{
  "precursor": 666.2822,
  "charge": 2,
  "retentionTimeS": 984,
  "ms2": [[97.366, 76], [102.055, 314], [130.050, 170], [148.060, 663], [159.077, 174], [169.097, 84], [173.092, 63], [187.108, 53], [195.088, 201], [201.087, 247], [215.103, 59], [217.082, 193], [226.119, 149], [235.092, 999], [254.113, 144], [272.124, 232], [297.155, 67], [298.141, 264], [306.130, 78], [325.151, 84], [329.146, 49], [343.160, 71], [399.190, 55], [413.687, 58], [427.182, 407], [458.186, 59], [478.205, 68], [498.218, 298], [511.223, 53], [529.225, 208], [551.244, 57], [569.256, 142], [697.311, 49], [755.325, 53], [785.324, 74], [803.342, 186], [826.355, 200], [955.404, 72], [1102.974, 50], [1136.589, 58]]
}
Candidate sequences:
  EAAAN[+0.9840]APAEEAASE [99%]
Modified residues: deamidation on N5; Calculated monoisotopic mass: 1330.5525 Da; Error: -2.0 ppm; Intensity explained: 84%; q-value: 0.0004; Protein: Small ribosomal subunit protein bS16 (rpsP, A1B8V3); Precursor neutral mass: 1330.550 Da
Explained peaks: 235.092 [y2]; 148.060 [y1]; 427.182 [int(PAEE)]; 102.055 [a1]; 498.218 [int(PAEEA)]; 298.141 [int(PAE)]; 201.087 [b2]; 272.124 [b3]; 529.225 [b6]; 826.355 [b9]; 217.082 [y2-H2O]; 803.342 [y8]; 159.077 [int(AS)]; 130.050 [y1-H2O]; 254.113 [b3-H2O]; 569.256 [int(PAEEAA)]; 325.151 [b4-H2O]; 169.097 [int(AP)]; 306.130 [y3]; 785.324 [y8-H2O]; 955.404 [b10]; 343.160 [b4]; 173.092 [a2]; 458.186 [b5]; 697.311 [b8]; 329.146 [int(AAAN[+0.9840])]

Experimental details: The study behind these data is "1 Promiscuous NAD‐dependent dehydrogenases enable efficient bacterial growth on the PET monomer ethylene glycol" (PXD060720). Biological source: Paracoccus denitrificans SD1. Conditions of this sample: material: cells. Protein digestion was performed with trypsin. Fragmentation: HCD; instrument: Orbitrap Exploris 480.